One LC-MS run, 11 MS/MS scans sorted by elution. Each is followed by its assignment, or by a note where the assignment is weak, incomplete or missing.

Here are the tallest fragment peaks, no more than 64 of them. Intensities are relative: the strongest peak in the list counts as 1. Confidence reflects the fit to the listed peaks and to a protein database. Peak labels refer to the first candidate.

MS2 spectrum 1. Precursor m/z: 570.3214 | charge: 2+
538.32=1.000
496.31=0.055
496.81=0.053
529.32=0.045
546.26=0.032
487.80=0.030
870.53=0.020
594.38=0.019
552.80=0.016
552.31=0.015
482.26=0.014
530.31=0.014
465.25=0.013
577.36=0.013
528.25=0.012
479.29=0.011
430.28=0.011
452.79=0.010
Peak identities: {"546.26": "y5", "465.25": "y8++", "594.38": "b5", "487.80": "b9++", "482.26": "y5-CH4SO", "528.25": "y5-H2O", "577.36": "b5-NH3", "870.53": "b8-NH3", "479.29": "b9-NH3++", "538.32": "precursor-CH4SO++"}
Best hit: LPRRAPPVSM(ox)
Certainty: 90%
Elemental formula: C49H86N16O13S; Calculated mass: 1138.6281 Da; Bonds covered: 3 of 9; Protein: C-X-C motif chemokine 14 (CXCL14, O95715)

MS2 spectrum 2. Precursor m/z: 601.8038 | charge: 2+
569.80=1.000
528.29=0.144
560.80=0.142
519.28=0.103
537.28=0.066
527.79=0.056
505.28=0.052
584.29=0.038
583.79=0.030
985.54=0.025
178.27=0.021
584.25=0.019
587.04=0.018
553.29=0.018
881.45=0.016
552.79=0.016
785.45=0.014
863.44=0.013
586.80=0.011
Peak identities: {"584.29": "y4", "537.28": "y8++", "881.45": "b7", "519.28": "b8++", "505.28": "y8-CH4SO++", "863.44": "b7-H2O", "569.80": "precursor-CH4SO++"}
Best hit: EYVRAVYRM(ox)
Certainty: 90%
Elemental formula: C53H83N15O15S; Calculated mass: 1201.5914 Da; Bonds covered: 4 of 8; Protein: Cytochrome P450 4V2 (CYP4V2, Q6ZWL3)

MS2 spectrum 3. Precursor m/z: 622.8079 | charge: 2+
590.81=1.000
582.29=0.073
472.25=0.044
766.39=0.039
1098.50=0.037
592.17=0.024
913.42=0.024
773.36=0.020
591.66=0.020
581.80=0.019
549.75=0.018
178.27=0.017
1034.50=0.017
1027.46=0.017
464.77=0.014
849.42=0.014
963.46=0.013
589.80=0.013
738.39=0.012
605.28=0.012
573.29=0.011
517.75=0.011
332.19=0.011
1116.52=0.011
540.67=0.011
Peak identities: {"332.19": "y3", "773.36": "y6", "472.25": "b4", "766.39": "b6", "913.42": "b7", "1027.46": "b8", "1098.50": "b9", "549.75": "b9++", "849.42": "b7-CH4SO", "963.46": "b8-CH4SO", "1034.50": "b9-CH4SO", "738.39": "a6", "590.81": "precursor-CH4SO++"}
Best hit: RVSEFFM(ox)NAK
Certainty: 90%
Elemental formula: C55H85N15O16S; Calculated mass: 1243.6019 Da; Bonds covered: 5 of 9; Protein: Inhibitor of growth protein 3 (ING3, Q9NXR8)

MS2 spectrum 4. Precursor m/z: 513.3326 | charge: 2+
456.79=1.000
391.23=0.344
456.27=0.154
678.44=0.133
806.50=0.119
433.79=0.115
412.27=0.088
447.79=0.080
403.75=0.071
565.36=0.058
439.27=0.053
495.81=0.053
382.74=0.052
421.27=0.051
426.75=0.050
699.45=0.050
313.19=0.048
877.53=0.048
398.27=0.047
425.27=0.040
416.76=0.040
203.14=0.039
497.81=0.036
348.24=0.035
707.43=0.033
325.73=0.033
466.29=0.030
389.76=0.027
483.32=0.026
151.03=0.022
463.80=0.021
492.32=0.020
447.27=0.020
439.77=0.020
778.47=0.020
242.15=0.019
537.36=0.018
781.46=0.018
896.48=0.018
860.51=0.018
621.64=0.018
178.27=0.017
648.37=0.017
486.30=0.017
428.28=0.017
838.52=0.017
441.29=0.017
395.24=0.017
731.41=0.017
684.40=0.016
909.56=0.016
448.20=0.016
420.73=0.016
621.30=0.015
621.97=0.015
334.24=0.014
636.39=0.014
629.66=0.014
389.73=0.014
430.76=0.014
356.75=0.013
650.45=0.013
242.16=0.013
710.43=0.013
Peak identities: {"203.14": "y2", "699.45": "y6", "428.28": "y7++", "463.80": "y8++", "483.32": "b4", "242.16": "b4++", "348.24": "b6++", "412.27": "b7++", "447.79": "b8++", "313.19": "y3-H2O", "838.52": "y7-NH3", "909.56": "y8-NH3", "466.29": "b4-NH3", "565.36": "b5-NH3", "678.44": "b6-NH3", "806.50": "b7-NH3", "403.75": "b7-NH3++", "877.53": "b8-NH3", "439.27": "b8-NH3++"}
Best hit: VARRVLQAL
Certainty: 99%
Elemental formula: C45H84N16O11; Calculated mass: 1024.6505 Da; Bonds covered: 7 of 8; Protein: Small ribosomal subunit protein eS19 (RPS19, P39019)

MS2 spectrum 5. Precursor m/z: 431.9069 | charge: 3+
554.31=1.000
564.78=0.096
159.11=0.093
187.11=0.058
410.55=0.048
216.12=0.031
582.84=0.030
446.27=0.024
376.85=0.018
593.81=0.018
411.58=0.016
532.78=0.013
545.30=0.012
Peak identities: {"446.27": "y8++", "554.31": "y10++", "187.11": "b2", "545.30": "y10-H2O++", "159.11": "a2"}
Best hit: SVSEIGGKIFEK
Certainty: 60%

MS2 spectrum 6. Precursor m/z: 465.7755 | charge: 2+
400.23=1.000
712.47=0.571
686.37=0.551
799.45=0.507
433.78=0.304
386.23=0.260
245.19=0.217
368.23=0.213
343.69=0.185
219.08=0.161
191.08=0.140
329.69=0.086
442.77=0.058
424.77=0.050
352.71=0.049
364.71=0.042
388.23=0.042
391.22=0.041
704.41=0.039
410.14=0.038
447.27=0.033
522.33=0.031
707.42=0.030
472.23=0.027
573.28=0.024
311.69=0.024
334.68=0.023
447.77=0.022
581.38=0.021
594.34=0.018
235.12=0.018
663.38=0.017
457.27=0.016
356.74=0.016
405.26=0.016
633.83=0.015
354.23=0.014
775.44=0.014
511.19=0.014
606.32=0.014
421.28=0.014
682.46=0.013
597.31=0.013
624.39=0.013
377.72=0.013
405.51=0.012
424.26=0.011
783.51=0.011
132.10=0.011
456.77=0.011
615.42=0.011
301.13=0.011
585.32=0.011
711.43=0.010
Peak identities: {"132.10": "y1", "245.19": "y2", "615.42": "y5", "712.47": "y6", "356.74": "y6++", "783.51": "y7", "219.08": "b2", "472.23": "b4", "573.28": "b5", "686.37": "b6", "343.69": "b6++", "799.45": "b7", "400.23": "b7++", "334.68": "b6-H2O++", "391.22": "b7-H2O++", "191.08": "a2", "433.78": "precursor-CH4SO++", "456.77": "precursor-H2O++", "581.38": "internal PRTLL"}
Best hit: M(ox)APRTLLL
Certainty: 99%
Elemental formula: C41H75N11O11S; Calculated mass: 929.5368 Da; Bonds covered: 7 of 7

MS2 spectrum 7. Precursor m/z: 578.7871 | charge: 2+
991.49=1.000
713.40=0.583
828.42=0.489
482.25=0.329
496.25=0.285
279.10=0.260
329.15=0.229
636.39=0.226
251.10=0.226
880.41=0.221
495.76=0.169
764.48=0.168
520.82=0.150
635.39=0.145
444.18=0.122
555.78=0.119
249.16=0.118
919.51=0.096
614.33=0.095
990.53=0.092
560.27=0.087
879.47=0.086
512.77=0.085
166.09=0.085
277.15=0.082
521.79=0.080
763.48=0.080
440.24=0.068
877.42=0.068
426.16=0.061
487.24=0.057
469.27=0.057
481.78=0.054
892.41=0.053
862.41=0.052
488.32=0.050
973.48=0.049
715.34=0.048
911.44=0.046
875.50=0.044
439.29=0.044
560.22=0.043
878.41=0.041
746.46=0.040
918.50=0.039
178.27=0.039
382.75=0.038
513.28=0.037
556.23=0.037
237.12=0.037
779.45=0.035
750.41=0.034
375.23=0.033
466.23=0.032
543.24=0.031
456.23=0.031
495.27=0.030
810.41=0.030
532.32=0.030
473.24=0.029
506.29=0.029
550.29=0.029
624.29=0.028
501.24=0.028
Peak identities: {"166.09": "y1", "329.15": "y2", "444.18": "y3", "543.24": "y4", "880.41": "y7", "277.15": "b2", "501.24": "b4", "614.33": "b5", "713.40": "b6", "828.42": "b7", "991.49": "b8", "496.25": "b8++", "426.16": "y3-H2O", "862.41": "y7-H2O", "810.41": "b7-H2O", "973.48": "b8-H2O", "487.24": "b8-H2O++", "249.16": "a2", "251.10": "internal YS", "279.10": "internal DY"}
Best hit: LYSHLVDYF
Certainty: 99%
Elemental formula: C57H77N11O15; Calculated mass: 1155.5601 Da; Bonds covered: 6 of 8; Protein: Guanine nucleotide-binding protein subunit alpha-11 (GNA11, P29992)

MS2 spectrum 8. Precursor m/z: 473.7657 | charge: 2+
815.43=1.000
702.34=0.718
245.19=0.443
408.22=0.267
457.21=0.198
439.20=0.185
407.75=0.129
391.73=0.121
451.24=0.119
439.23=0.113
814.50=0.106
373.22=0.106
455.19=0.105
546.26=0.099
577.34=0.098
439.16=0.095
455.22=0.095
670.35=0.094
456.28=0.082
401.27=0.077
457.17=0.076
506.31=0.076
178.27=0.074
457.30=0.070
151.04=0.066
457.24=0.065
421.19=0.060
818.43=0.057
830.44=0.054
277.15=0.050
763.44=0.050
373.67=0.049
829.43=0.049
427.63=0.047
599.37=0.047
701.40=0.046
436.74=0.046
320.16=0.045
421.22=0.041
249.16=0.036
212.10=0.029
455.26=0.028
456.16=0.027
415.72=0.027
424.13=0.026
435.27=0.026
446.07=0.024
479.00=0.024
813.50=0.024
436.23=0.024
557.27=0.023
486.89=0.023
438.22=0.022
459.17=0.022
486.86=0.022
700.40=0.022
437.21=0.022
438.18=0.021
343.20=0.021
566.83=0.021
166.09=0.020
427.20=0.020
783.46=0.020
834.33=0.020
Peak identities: {"245.19": "y2", "401.27": "y4", "599.37": "y6", "783.46": "y8", "546.26": "b5", "702.34": "b7", "815.43": "b8", "427.20": "b4-H2O", "320.16": "a3"}
Best hit: YPSPTGVLI
Certainty: 98%
Elemental formula: C45H71N9O13; Calculated mass: 945.5171 Da; Bonds covered: 5 of 8; Protein: Pre-mRNA-processing-splicing factor 8 (PRPF8, Q6P2Q9)

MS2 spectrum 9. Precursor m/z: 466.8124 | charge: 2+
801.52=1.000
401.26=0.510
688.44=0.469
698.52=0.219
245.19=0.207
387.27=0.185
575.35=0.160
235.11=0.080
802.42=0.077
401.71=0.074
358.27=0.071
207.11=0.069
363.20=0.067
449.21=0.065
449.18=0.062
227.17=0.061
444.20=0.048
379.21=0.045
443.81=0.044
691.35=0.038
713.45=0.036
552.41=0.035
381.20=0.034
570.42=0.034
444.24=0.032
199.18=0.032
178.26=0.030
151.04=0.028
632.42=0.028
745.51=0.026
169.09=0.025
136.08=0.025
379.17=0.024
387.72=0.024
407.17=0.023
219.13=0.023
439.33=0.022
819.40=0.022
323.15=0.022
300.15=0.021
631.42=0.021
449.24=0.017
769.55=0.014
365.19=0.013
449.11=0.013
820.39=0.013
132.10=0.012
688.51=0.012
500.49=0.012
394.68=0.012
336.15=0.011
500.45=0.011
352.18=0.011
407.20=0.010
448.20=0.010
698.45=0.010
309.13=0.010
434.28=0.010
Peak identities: {"132.10": "y1", "245.19": "y2", "358.27": "y3", "570.42": "y5", "698.52": "y6", "769.55": "y7", "235.11": "b2", "363.20": "b3", "575.35": "b5", "688.44": "b6", "801.52": "b7", "401.26": "b7++", "227.17": "y2-H2O", "207.11": "a2", "439.33": "internal VLLL", "136.08": "Y immonium"}
Best hit: YAKVLLLI
Certainty: 99%
Elemental formula: C47H81N9O10; Calculated mass: 931.6106 Da; Bonds covered: 6 of 7; Protein: ER membrane protein complex subunit 1 (EMC1, Q8N766)

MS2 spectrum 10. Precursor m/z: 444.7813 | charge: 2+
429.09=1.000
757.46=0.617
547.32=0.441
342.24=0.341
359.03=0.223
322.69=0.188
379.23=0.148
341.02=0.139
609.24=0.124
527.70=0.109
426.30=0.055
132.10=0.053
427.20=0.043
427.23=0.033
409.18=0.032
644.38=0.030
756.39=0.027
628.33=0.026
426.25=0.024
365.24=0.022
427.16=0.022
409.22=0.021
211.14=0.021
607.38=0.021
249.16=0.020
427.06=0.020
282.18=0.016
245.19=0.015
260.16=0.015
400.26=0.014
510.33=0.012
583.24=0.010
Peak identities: {"132.10": "y1", "245.19": "y2", "342.24": "y3", "510.33": "y5", "607.38": "y6", "211.14": "b2", "282.18": "b3", "379.23": "b4", "547.32": "b6", "644.38": "b7", "757.46": "b8"}
Best hit: LPAPPAPLL
Certainty: 98%
Elemental formula: C44H73N9O10; Calculated mass: 887.5480 Da; Bonds covered: 6 of 8; Protein: Chordin (CHRD, Q9H2X0)

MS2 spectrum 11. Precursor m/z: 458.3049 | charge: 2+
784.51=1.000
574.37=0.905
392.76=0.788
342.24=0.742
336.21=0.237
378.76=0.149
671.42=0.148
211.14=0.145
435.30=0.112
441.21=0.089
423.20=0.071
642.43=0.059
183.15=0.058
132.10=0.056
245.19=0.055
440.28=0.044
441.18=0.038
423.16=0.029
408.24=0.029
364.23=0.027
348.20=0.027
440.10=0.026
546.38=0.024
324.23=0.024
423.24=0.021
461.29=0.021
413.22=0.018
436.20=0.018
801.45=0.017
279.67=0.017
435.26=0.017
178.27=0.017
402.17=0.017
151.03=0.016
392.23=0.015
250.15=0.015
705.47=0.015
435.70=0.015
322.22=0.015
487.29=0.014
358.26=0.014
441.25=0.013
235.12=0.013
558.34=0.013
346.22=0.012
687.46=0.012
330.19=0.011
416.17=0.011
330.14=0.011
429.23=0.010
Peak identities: {"132.10": "y1", "245.19": "y2", "342.24": "y3", "705.47": "y6", "211.14": "b2", "348.20": "b3", "461.29": "b4", "574.37": "b5", "671.42": "b6", "336.21": "b6++", "784.51": "b7", "392.76": "b7++", "324.23": "y3-H2O", "330.19": "b3-H2O", "183.15": "a2", "546.38": "a5", "235.12": "internal PH", "364.23": "internal HIL", "558.34": "internal PHILP"}
Best hit: LPHILPLL
Certainty: 60%
Other possibilities: LPHLLPLL [35%]
These differ only by I and L, which have the same mass.

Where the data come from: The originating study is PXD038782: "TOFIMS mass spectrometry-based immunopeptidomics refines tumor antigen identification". The sample under study is from Homo sapiens. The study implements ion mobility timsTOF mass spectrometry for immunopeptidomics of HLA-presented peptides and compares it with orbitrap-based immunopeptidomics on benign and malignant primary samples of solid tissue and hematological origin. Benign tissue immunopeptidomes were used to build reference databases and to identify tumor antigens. Sample details: extract: HLA ligand immunoaffinity purification; method: Orbitrap Fusion Lumos DDA. Digestion enzyme: none used. Ions fragmented via CID.